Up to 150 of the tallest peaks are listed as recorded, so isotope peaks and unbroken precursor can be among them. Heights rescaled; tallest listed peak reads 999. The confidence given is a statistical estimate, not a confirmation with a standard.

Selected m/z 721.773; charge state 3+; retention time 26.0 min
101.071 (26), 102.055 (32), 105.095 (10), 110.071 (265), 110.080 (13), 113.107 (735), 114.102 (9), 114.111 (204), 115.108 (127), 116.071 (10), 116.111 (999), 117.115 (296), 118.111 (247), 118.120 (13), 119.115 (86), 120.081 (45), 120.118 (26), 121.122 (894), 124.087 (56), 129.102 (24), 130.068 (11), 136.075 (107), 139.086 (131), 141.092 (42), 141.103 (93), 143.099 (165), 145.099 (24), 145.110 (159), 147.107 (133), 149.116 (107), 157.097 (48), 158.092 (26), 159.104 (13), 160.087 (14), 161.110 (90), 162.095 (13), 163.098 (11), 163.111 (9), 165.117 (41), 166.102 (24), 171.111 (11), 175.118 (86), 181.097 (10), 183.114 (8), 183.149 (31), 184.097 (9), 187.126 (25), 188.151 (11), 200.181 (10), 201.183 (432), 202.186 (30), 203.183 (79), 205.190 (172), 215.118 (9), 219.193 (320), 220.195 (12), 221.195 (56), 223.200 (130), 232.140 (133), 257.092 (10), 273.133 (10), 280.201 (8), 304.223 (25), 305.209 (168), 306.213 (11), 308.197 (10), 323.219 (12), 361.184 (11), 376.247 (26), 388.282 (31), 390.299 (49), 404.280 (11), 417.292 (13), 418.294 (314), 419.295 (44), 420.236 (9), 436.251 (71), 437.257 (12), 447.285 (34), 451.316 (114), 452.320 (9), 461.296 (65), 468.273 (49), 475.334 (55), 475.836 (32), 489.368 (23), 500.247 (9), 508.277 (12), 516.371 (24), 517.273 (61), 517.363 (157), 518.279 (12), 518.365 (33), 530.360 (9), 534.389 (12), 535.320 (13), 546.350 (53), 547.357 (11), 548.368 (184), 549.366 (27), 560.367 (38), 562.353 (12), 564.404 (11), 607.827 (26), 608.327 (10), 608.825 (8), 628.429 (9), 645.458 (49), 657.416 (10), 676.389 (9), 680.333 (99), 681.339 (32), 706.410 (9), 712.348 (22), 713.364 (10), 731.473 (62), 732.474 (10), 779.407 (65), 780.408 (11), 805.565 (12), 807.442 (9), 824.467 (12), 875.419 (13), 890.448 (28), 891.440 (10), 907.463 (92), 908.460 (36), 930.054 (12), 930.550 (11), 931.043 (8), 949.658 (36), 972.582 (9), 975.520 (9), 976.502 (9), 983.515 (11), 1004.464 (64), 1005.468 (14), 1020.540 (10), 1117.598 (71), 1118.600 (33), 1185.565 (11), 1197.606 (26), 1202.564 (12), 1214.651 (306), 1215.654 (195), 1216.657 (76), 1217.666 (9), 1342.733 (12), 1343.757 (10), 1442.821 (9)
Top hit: (+304.21)-LVK(+304.21)PPIQVYGVEGR
Probability: 0.99
Chemical formula: C86[13C]14H167N25[15N]2O25
Theoretical neutral mass: 2162.3037 Da
Share of listed intensity explained: 59%
Bonds covered: 12 of 13
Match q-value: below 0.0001
From protein: ATP synthase peripheral stalk subunit OSCP, mitochondrial (A0A3Q1GAY3)
Location: 24-37
Protein's organism: Acanthochromis polyacanthus
Neutral mass: 2162.297 Da
Fragment ions: 116.11 is reporter ion, 121.12 is reporter ion, 113.11 is reporter ion, 418.29 is b1, 1214.65 is y11, 117.12 is reporter ion, 118.11 is reporter ion, 114.11 is reporter ion, 1215.65 is y11 13C, 517.36 is b2, 232.14 is y2, 115.11 is reporter ion, 136.08 is imm. Y, 680.33 is y6, 907.46 is y8, 119.12 is reporter ion, 175.12 is y1, 1216.66 is y11 13C2, 436.25 is int PPIQ, 1117.60 is y10, 779.41 is y7, 517.27 is y5, 475.33 is b3++, 390.30 is a1, 419.30 is b1 13C, 949.66 is b3, 908.46 is y8 13C, 518.37 is b2 13C, 1118.60 is y10 13C, 475.84 is b3++ 13C, 102.06 is imm. E, 681.34 is y6 13C, 890.45 is y8-NH3, 158.09 is y1-NH3, 101.07 is imm. Q, 120.12 is reporter ion, 607.83 is y11++, 1197.61 is y11-NH3, 489.37 is a2, 535.32 is int PPIQV, 118.12 is reporter ion, 518.28 is y5 13C, 437.26 is int PPIQ 13C, 780.41 is y7 13C, 361.18 is y3, 1020.54 is y9, 608.33 is y11++ 13C, 181.10 is y3++, 308.20 is int PPI, 1217.67 is y11 13C3, 114.10 is reporter ion, 500.25 is y5-NH3, 608.83 is y11++ 13C2

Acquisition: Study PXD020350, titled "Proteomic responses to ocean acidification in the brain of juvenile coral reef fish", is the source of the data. organism=Acanthochromis polyacanthus. Experimental condition: material: whole brain; time: juvenile, 5 weeks old; extract: protein, tryptic peptides, SCX fractionated; mixed channels: control and elevated CO2 (short-term, long-term, inter-generational) for sensitive and tolerant parental phenotypes. Protein cleavage by trypsin. The instrument was Q Exactive HF.